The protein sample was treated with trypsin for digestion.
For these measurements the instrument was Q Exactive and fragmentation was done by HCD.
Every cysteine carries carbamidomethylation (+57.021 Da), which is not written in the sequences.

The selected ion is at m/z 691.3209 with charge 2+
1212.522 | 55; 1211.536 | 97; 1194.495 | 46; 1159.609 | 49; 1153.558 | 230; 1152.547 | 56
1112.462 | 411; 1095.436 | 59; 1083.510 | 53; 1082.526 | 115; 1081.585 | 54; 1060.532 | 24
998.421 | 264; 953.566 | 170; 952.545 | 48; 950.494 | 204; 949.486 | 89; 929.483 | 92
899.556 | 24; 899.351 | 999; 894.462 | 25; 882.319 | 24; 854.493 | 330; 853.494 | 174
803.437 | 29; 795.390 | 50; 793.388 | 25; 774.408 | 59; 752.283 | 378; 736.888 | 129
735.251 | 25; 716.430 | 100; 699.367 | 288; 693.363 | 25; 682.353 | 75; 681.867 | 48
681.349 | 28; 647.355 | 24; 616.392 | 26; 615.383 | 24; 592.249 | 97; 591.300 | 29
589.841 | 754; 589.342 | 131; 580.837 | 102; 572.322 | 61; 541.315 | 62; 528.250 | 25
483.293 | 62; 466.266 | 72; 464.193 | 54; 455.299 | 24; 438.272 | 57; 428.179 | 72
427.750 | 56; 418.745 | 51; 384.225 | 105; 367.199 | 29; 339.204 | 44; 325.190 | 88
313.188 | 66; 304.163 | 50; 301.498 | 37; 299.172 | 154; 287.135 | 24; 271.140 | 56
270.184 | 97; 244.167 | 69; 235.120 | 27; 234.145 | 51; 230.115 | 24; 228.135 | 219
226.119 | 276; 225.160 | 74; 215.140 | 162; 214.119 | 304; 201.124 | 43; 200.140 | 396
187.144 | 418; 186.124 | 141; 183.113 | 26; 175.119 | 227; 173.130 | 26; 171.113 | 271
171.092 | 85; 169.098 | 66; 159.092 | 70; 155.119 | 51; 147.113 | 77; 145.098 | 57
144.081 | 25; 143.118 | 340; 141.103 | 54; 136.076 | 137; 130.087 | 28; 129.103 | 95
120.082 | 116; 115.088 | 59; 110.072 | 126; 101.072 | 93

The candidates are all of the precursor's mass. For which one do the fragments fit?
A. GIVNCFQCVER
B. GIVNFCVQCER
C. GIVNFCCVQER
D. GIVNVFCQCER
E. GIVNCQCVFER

Answer: D
Ion types: b and y; matched: 8 for A, 10 for B, 8 for C, 13 for D and 8 for E.

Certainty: 0.99
Fragment ions:
101.072: immonium Q
120.082: immonium F
143.118: a2
171.113: b2
175.119: y1
270.184: b3
287.135: y2-NH3
304.163: y2
313.188: internal VNV
367.199: b4-NH3
384.225: b4
455.299: a5
464.193: y3
466.266: b5-NH3
483.293: b5
592.249: y4
735.251: y5-NH3
752.283: y5
882.319: y6-NH3
899.351: y6
998.421: y7
1095.436: y8-NH3
1112.462: y8
1194.495: y9-NH3
1211.536: y9